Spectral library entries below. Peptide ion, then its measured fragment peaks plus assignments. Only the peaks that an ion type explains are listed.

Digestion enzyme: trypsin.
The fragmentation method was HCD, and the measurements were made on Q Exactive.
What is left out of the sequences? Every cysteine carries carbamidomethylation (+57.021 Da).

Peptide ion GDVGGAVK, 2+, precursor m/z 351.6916
	72.0812 ; intensité 100 (V immonium)
	84.0811 ; intensité 6 (K-NH3 immonium)
	129.1017 ; intensité 17 (y1-H2O)
	130.0858 ; intensité 7 (y1-NH3)
	145.0600 ; intensité 13 (a2)
	147.1120 ; intensité 18 (y1)
	173.0547 ; intensité 17 (b2)
	186.0861 ; intensité 10 (internal GGA)
	187.1068 ; intensité 10 (internal DV-CO)
	215.1009 ; intensité 3 (internal DV)
	246.1797 ; intensité 9 (y2)
	265.6669 ; intensité 7 (y6²⁺)
	272.1234 ; intensité 2 (b3)
	285.1537 ; intensité 11 (internal VGGA)
	317.2154 ; intensité 2 (y3)
	356.2271 ; intensité 3 (y4-H2O)
	374.2373 ; intensité 9 (y4)
	431.2585 ; intensité 61 (y5)
	530.3261 ; intensité 25 (y6)
Confidence in the match: 95%

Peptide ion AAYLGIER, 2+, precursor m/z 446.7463
	86.0966 ; intensité 88 (L/I immonium)
	112.0868 ; intensité 3 (R-NH3 immonium)
	115.0863 ; intensité 26 (a2)
	136.0750 ; intensité 100 (Y immonium)
	143.0807 ; intensité 17 (b2)
	158.0912 ; intensité 3 (y1-NH3)
	175.1179 ; intensité 24 (y1)
	287.1338 ; intensité 2 (y2-NH3)
	304.1625 ; intensité 3 (y2)
	306.1431 ; intensité 22 (b3)
	474.2646 ; intensité 77 (y4)
	587.3465 ; intensité 38 (y5)
	750.4108 ; intensité 24 (y6)
	821.4478 ; intensité 5 (y7)
Confidence in the match: 99%

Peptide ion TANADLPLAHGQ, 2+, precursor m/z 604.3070
	84.0446 ; intensité 8 (Q-NH3 immonium)
	86.0967 ; intensité 100 (L/I immonium)
	87.0555 ; intensité 10 (N immonium)
	101.0708 ; intensité 13 (Q immonium)
	110.0711 ; intensité 26 (H immonium)
	145.0964 ; intensité 14 (a2)
	173.0913 ; intensité 13 (b2)
	186.0868 ; intensité 13 (y2-H2O)
	187.0707 ; intensité 6 (y2-NH3)
	287.1332 ; intensité 8 (b3)
	301.1127 ; intensité 8 (internal NAD)
	341.1526 ; intensité 14 (y3)
	358.1700 ; intensité 11 (b4)
	622.3275 ; intensité 31 (y6)
	735.4134 ; intensité 7 (y7)
	850.4349 ; intensité 10 (y8)
	921.4714 ; intensité 6 (y9)
	1035.5189 ; intensité 7 (y10)
Confidence in the match: 99%